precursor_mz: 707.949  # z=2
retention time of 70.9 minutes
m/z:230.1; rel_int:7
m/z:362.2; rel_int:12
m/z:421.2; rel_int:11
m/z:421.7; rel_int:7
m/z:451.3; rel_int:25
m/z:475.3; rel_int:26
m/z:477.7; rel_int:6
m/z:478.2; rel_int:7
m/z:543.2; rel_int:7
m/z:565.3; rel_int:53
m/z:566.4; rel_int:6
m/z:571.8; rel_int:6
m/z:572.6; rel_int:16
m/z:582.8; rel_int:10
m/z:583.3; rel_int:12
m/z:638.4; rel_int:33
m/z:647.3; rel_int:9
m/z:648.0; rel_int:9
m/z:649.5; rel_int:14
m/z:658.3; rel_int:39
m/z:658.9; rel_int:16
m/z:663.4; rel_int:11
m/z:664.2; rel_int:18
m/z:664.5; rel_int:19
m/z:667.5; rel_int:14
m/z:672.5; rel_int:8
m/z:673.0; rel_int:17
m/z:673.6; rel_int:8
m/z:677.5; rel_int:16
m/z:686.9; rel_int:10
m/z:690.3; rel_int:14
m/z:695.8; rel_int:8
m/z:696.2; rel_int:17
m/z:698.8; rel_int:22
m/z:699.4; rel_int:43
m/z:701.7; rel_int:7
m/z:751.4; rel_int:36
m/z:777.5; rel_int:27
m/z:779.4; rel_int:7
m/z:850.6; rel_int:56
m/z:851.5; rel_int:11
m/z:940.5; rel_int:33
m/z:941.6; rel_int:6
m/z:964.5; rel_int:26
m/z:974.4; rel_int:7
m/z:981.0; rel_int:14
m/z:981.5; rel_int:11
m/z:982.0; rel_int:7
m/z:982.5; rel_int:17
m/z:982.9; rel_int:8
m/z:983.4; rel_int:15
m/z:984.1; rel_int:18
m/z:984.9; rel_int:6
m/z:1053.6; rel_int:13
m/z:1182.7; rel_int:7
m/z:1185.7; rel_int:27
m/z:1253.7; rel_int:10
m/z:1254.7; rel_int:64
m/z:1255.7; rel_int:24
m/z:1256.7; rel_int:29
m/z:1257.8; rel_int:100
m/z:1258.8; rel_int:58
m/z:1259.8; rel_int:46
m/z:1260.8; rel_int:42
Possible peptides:
1) [TMTpro]-GLYLVNK[TMTpro] 0.99
PTMs: a TMTpro tag on the N-terminus and a TMTpro tag on K7; Chemical formula: C54[13C]14H113N11[15N]4O16; Explained intensity: 34%; Bonds covered: 6 of 6; Protein match: protein-serine/threonine phosphatase (KY5_5165c, A0A291QFE6); Position in protein: 602-608; Taxon: Streptomyces formicae; Order not shown by the fragments: none
Explained peaks: 451.3 -> y1; 565.3 -> y2; 664.5 -> y3; 777.5 -> y4; 940.5 -> y5; 1053.6 -> y6; 362.2 -> b1; 475.3 -> b2; 638.4 -> b3; 751.4 -> b4; 850.6 -> b5; 964.5 -> b6; 647.3 -> y3-NH3; 699.4 -> p-H2O^2; 566.4 -> y2 13C; 851.5 -> b5 13C; 941.6 -> y5 13C

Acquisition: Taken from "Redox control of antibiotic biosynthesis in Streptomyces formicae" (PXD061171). Species: Streptomyces formicae. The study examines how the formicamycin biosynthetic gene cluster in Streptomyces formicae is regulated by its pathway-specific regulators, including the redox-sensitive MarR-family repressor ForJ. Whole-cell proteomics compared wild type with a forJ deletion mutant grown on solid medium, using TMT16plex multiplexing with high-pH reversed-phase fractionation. Conditions of this sample: material: whole-cell biomass; medium: SFM agar; time: 5 days growth. Enzyme used for proteolysis: trypsin. Run on Orbitrap Eclipse, fragmented with CID. Low-resolution MS/MS; allow 0.5 m/z on fragment masses.